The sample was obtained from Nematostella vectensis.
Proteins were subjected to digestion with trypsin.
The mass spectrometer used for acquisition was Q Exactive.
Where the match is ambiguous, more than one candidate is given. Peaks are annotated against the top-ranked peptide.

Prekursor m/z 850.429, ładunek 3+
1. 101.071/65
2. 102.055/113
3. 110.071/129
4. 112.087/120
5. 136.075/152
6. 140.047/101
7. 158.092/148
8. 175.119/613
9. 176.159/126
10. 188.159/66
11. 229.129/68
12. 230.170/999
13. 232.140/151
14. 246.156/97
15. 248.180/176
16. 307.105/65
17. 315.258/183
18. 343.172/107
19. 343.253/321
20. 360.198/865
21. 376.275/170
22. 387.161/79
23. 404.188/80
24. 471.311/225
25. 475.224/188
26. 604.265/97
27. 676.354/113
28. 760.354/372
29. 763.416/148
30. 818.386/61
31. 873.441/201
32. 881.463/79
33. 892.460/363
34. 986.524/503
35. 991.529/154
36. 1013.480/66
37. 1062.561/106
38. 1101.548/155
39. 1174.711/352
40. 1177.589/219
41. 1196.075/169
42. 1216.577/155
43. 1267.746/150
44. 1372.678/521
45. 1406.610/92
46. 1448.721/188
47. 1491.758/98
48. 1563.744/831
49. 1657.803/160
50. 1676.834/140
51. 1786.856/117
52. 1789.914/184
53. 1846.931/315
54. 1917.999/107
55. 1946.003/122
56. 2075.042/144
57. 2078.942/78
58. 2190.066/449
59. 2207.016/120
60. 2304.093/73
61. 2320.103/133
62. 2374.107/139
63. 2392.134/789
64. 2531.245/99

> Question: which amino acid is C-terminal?
Arginine, i.e. R.

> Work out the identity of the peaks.
101.071	immonium Q
102.055	immonium E
112.087	immonium R-NH3
136.075	immonium Y
158.092	y1-NH3
175.119	y1
229.129	y2-NH3
230.170	intact tag
246.156	y2
315.258	a1
343.172	y3-NH3
343.253	b1
360.198	y3
387.161	DRD internal
471.311	b2
475.224	y4
604.265	y5
760.354	y7
763.416	b4
873.441	y8
892.460	b5
986.524	y9
991.529	b6
1062.561	b7
1101.548	y10
1177.589	b8
1216.577	y11
1372.678	y12
1448.721	b10
1563.744	b11
1657.803	y15
1676.834	b12
1786.856	y16
1789.914	b13
1846.931	b14
1917.999	a15
1946.003	b15
2075.042	b16
2078.942	y18
2190.066	b17
2207.016	y19
2304.093	b18

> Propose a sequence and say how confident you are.
[+229.1629]-LQYEEVADRDDLIGVEDNAR, 99%

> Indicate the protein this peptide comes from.
Vacuolar protein sorting-associated protein 52 homolog (NEMVEDRAFT_v1g87088, A7RMV5), residues 273 to 292.

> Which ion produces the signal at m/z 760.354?
Peak m/z 760.354 -> y7: the last 7 residues (GVEDNAR), charge 1+.

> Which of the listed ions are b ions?
b1, b2, b4, b5, b6, b7, b8, b10, b11, b12, b13, b14, b15, b16, b17 and b18.

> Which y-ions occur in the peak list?
y1, y2, y3, y4, y5, y7, y8, y9, y10, y11, y12, y15, y16, y18 and y19.